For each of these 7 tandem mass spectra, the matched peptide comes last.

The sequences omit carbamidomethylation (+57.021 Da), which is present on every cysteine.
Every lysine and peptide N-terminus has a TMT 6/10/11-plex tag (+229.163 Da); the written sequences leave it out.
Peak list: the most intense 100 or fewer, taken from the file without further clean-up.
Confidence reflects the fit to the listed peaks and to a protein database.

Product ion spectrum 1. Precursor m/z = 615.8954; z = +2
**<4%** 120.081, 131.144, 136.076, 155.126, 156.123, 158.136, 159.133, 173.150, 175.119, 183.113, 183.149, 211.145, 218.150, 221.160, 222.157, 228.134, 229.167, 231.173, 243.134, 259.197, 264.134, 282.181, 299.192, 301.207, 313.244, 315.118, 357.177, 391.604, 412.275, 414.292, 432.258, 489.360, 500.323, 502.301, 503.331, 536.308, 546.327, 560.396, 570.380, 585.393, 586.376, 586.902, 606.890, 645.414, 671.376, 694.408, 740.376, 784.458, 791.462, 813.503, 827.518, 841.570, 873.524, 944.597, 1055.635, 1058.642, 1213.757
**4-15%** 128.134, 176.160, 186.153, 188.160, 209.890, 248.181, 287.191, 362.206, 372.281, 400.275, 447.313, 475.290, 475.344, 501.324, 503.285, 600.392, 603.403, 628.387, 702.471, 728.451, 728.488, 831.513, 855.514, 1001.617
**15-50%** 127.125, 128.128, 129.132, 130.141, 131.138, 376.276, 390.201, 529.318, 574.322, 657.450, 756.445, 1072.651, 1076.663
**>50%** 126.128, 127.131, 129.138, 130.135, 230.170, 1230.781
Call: GLEVQVK - 99%
PTMs: only the fixed ones | Explained intensity: 76% | Cleavages seen: 6 of 6
Fragment matches: {"129.14": "reporter", "127.13": "reporter", "126.13": "reporter", "1230.78": "prec", "230.17": "whole tag", "130.14": "reporter", "130.14": "reporter", "127.13": "reporter", "131.14": "reporter", "129.13": "reporter", "529.32": "b3", "376.28": "y1", "128.13": "reporter", "756.45": "b5", "628.39": "b4", "475.34": "y2", "287.19": "b1", "603.40": "y3", "372.28": "a2", "400.28": "b2", "702.47": "y4", "501.32": "a3", "855.51": "b6", "728.45": "a5", "128.13": "reporter", "831.51": "y5", "600.39": "a4", "586.38": "y3-NH3", "259.20": "a1", "231.17": "whole tag isotope", "944.60": "y6", "827.52": "a6", "585.39": "y3-H2O", "606.89": "prec-H2O 2+", "813.50": "y5-H2O", "131.14": "reporter", "357.18": "internal EVQ"}

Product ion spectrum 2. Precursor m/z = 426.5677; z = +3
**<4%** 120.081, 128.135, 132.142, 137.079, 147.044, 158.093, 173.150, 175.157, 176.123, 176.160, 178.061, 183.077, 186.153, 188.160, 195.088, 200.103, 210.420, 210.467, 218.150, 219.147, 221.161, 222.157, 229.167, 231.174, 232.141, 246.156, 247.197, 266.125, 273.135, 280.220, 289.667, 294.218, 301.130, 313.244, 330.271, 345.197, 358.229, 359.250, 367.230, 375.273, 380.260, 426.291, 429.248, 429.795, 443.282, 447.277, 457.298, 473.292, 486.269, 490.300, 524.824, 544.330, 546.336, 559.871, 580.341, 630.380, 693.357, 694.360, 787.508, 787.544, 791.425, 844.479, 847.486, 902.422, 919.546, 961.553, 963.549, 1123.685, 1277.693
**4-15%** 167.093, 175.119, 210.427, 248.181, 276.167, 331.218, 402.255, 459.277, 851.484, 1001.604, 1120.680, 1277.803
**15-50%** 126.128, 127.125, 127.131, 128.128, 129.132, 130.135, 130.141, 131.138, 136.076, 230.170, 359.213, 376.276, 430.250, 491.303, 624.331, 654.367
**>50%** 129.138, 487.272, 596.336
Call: EAGHYDK - 99%
PTMs: only the fixed ones | Explained intensity: 85% | Cleavages seen: 6 of 6
Fragment matches: {"487.27": "b3", "129.14": "reporter", "596.34": "a4", "376.28": "y1", "131.14": "reporter", "136.08": "Y immonium", "230.17": "whole tag", "130.14": "reporter", "430.25": "b2", "491.30": "y2", "129.13": "reporter", "130.14": "reporter", "127.13": "reporter", "126.13": "reporter", "654.37": "y3", "128.13": "reporter", "127.13": "reporter", "359.21": "b1", "624.33": "b4", "331.22": "a1", "459.28": "a3", "402.26": "a2", "167.09": "internal GH-CO", "128.14": "reporter", "231.17": "whole tag isotope", "791.43": "y4", "902.42": "b6", "137.08": "Y immonium isotope", "195.09": "internal GH", "273.14": "internal HY-CO", "132.14": "reporter isotope", "473.29": "y2-H2O", "301.13": "internal HY", "359.25": "y1-NH3", "266.13": "internal AGH", "1277.69": "prec", "246.16": "y2 2+"}

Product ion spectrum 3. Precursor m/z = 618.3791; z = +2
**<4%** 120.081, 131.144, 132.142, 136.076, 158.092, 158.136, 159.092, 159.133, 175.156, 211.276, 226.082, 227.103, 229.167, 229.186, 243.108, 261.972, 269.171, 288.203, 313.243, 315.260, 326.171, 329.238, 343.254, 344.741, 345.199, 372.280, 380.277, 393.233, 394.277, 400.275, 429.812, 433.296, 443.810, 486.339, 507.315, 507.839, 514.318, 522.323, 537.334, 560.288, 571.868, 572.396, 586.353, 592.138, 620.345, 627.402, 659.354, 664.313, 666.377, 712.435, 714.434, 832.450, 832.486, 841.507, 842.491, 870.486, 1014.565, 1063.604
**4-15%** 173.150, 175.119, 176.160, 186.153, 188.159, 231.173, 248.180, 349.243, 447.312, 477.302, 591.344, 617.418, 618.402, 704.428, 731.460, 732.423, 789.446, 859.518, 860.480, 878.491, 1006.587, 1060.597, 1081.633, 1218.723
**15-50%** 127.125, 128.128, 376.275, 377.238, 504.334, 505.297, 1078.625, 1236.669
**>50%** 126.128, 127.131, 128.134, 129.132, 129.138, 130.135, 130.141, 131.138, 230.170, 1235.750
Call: FQNIGAK - 95%
PTMs: only the fixed ones | Explained intensity: 79% | Cleavages seen: 5 of 6
Fragment matches: {"230.17": "whole tag", "126.13": "reporter", "1235.75": "prec", "130.14": "reporter", "128.13": "reporter", "129.14": "reporter", "129.13": "reporter", "130.14": "reporter", "127.13": "reporter", "131.14": "reporter", "127.13": "reporter", "128.13": "reporter", "504.33": "y3", "376.28": "y1", "377.24": "b1", "505.30": "b2", "349.24": "a1", "731.46": "y5", "732.42": "b4", "704.43": "a4", "789.45": "b5", "447.31": "y2", "591.34": "a3", "859.52": "y6", "477.30": "a2", "860.48": "b6", "231.17": "whole tag isotope", "842.49": "y6-NH3", "120.08": "F immonium", "832.49": "a6", "131.14": "reporter", "714.43": "y5-NH3", "132.14": "reporter isotope"}

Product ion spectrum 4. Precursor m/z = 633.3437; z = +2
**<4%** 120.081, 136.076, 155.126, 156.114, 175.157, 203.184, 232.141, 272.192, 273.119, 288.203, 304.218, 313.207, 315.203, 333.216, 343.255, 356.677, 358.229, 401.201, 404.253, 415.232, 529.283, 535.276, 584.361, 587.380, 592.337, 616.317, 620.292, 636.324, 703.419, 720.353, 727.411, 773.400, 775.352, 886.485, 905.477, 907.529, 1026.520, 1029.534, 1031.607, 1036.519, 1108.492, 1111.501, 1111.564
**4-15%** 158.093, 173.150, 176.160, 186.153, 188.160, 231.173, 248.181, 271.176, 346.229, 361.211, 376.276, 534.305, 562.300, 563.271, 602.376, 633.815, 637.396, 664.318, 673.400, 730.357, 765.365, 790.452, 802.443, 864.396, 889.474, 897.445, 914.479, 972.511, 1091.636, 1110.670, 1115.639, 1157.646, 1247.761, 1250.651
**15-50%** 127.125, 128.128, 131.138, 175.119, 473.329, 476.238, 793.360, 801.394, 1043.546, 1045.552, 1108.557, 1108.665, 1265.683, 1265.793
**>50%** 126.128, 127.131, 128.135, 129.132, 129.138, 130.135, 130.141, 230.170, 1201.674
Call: MDSTEPK - 99%
PTMs: only the fixed ones | Explained intensity: 60% | Cleavages seen: 6 of 6
Fragment matches: {"128.14": "reporter", "230.17": "whole tag", "129.14": "reporter", "127.13": "reporter", "126.13": "reporter", "129.13": "reporter", "130.14": "reporter", "130.14": "reporter", "131.14": "reporter", "473.33": "y2", "127.13": "reporter", "1265.68": "prec", "128.13": "reporter", "793.36": "b5", "476.24": "b2", "376.28": "y1", "765.37": "a5", "790.45": "y5", "664.32": "b4", "361.21": "b1", "602.38": "y3", "231.17": "whole tag isotope", "563.27": "b3", "333.22": "a1", "905.48": "y6", "636.32": "a4", "775.35": "b5-H2O", "584.36": "y3-H2O", "703.42": "y4", "535.28": "a3"}

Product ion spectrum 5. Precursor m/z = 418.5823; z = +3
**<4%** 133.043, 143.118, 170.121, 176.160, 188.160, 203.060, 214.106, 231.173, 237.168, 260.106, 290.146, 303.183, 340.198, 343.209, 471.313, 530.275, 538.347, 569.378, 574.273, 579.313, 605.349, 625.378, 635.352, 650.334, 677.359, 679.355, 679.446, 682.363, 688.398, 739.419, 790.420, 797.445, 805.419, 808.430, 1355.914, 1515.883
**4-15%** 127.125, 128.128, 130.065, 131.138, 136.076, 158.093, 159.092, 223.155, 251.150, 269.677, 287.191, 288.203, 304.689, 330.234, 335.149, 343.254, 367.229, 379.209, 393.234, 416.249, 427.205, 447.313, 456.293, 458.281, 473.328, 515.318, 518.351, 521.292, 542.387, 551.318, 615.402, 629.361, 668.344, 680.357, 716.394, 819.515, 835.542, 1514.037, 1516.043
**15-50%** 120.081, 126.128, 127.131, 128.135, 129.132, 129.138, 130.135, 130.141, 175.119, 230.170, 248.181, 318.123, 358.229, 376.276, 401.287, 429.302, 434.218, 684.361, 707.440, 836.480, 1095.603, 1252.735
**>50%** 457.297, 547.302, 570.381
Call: WVNSHLIR - 90%
PTMs: only the fixed ones | Explained intensity: 27% | Cleavages seen: 7 of 7
Fragment matches: {"175.12": "y1", "230.17": "whole tag", "128.14": "reporter", "129.14": "reporter", "130.14": "reporter", "126.13": "reporter", "130.14": "reporter", "127.13": "reporter", "129.13": "reporter", "401.29": "y3", "127.13": "reporter", "131.14": "reporter", "128.13": "reporter", "158.09": "y1-NH3", "416.25": "b1", "288.20": "y2", "629.36": "b3", "515.32": "b2", "159.09": "W immonium", "269.68": "y4 2+", "716.39": "b4", "231.17": "whole tag isotope", "538.35": "y4", "739.42": "y6", "625.38": "y5", "688.40": "a4"}
Probable co-eluting peptide: GAVLHLVCR (3+, m/z 418.58): y2 335.15, b2 358.23, y3 434.22, b3 457.30, y4 547.30, b4 570.38, y5 684.36, b5 707.44, y6 797.45

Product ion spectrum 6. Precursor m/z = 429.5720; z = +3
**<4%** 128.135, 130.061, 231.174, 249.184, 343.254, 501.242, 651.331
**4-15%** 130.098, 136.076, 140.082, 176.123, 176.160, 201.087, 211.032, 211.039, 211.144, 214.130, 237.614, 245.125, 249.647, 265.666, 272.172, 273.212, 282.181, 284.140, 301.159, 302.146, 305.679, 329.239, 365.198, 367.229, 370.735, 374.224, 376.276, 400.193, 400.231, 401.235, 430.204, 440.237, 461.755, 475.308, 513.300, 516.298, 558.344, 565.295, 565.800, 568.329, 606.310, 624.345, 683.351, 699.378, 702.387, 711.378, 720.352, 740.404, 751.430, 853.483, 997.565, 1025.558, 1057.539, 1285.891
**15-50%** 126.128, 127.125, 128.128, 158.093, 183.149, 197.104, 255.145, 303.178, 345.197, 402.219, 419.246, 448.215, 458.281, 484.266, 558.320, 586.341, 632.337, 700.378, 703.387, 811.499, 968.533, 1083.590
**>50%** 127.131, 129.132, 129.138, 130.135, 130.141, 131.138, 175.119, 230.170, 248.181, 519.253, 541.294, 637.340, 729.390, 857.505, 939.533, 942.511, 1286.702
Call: DGRPLAEGSR - 99%
PTMs: only the fixed ones | Explained intensity: 57% | Cleavages seen: 9 of 9
Fragment matches: {"130.14": "reporter", "129.14": "reporter", "541.29": "b3-NH3", "131.14": "reporter", "729.39": "y7", "130.14": "reporter", "519.25": "y5", "1286.70": "prec", "129.13": "reporter", "175.12": "y1", "942.51": "y9", "127.13": "reporter", "230.17": "whole tag", "126.13": "reporter", "128.13": "reporter", "158.09": "y1-NH3", "127.13": "reporter", "345.20": "b1", "968.53": "b7", "558.32": "b3", "448.22": "y4", "632.34": "y6", "402.22": "b2", "302.15": "y3-NH3", "374.22": "a2", "245.13": "y2-NH3", "1025.56": "b8", "282.18": "internal PLA", "365.20": "y7 2+", "997.57": "a8", "176.12": "y1 isotope", "301.16": "y3-H2O", "430.20": "y4-H2O", "751.43": "b5-NH3", "711.38": "y7-H2O", "128.14": "reporter", "231.17": "whole tag isotope", "501.24": "y5-H2O"}

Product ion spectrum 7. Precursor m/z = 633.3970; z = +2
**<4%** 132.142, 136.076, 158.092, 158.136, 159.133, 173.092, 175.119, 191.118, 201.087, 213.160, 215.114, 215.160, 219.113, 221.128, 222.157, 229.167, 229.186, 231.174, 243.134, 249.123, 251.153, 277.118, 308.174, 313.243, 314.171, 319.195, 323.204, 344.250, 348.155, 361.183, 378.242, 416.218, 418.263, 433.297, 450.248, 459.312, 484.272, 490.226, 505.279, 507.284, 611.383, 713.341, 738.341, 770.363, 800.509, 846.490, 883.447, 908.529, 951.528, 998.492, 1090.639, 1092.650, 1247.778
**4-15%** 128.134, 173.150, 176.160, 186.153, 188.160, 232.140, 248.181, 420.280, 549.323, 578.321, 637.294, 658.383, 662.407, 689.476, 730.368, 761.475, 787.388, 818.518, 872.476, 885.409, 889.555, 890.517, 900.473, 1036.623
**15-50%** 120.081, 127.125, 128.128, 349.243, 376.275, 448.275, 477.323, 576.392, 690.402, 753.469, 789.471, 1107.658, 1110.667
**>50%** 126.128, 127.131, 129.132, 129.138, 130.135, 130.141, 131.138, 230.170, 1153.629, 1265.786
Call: FAELVTK - 99%
PTMs: only the fixed ones | Explained intensity: 75% | Cleavages seen: 6 of 6
Fragment matches: {"230.17": "whole tag", "129.14": "reporter", "1265.79": "prec", "130.14": "reporter", "127.13": "reporter", "126.13": "reporter", "131.14": "reporter", "130.14": "reporter", "129.13": "reporter", "128.13": "reporter", "690.40": "b4", "477.32": "y2", "127.13": "reporter", "376.28": "y1", "448.28": "b2", "789.47": "b5", "349.24": "a1", "576.39": "y3", "120.08": "F immonium", "889.56": "y6", "689.48": "y4", "549.32": "a3", "818.52": "y5", "420.28": "a2", "662.41": "a4", "890.52": "b6", "761.48": "a5", "128.13": "reporter", "314.17": "internal AEL", "231.17": "whole tag isotope", "800.51": "y5-H2O", "459.31": "y2-H2O", "132.14": "reporter isotope"}

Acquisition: Experimental condition: organism: Eulimnogammarus cyaneus; material: whole body; mixed conditions: heat shock (24.6 °C, 24 h), control 6 °C before and after exposition, pooled reference. Proteins were subjected to digestion with trypsin. Which instrument? Q Exactive. Note that fragments of known charge are reported as if singly charged.